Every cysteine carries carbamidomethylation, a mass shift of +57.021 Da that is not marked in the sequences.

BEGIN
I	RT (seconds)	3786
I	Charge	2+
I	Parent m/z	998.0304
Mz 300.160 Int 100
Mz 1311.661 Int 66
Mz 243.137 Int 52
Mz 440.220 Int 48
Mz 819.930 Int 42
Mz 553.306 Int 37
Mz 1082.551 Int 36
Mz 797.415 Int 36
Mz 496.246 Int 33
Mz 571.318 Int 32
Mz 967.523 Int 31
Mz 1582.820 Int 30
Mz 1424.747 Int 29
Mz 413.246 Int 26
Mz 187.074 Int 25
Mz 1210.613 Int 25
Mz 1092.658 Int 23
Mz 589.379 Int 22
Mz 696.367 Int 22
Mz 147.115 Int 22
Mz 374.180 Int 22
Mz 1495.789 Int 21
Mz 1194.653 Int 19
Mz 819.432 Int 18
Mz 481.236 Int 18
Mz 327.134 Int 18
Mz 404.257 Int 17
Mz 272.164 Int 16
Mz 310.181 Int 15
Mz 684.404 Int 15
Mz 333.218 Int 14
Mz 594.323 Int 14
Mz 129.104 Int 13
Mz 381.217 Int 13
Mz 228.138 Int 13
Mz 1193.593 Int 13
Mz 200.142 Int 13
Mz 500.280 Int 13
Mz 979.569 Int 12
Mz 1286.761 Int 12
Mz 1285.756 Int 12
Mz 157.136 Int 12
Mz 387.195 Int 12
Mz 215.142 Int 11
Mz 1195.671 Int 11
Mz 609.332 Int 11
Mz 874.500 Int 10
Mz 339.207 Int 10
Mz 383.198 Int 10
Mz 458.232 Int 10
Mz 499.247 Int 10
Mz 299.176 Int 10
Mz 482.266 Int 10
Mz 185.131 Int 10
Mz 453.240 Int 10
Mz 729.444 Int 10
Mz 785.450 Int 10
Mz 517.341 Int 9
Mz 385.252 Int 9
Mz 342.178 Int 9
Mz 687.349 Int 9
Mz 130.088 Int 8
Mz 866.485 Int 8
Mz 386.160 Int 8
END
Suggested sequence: DALLSALTQN[Deamidated]GITSIDAYK, confident, 99%
PTMs: deamidation on N10; Elemental formula: C87H143N21O32; Monoisotopic mass: 1994.0208 Da; Species: Brochothrix thermosphacta; Neutral mass: 1994.046 Da
Fragment ions:
147.115: y(1)
310.181: y(2)
381.217: y(3)
496.246: y(4)
609.332: y(5)
696.367: y(6)
797.415: y(7)
967.523: y(9)
1082.551: y(10)
1210.613: y(11)
1311.661: y(12)
1424.747: y(13)
1495.789: y(14)
1582.820: y(15)
187.074: b(2)
300.160: b(3)
413.246: b(4)
500.280: b(5)
571.318: b(6)
684.404: b(7)
785.450: b(8)
129.104: y(1)-H2O
130.088: y(1)-NH3
1193.593: y(11)-NH3
482.266: b(5)-H2O
553.306: b(6)-H2O
272.164: a(3)
385.252: a(4)
157.136: internal-AL-CO
185.131: internal-AL
215.142: internal-LT
387.195: internal-N[Deamidated]GIT
458.232: internal-LTQN[Deamidated]

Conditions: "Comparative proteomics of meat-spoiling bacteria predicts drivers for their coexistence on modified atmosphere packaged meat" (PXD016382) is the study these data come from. The protein sample was treated with trypsin for digestion. The fragmentation method was HCD, and the measurements were made on Q Exactive HF-X.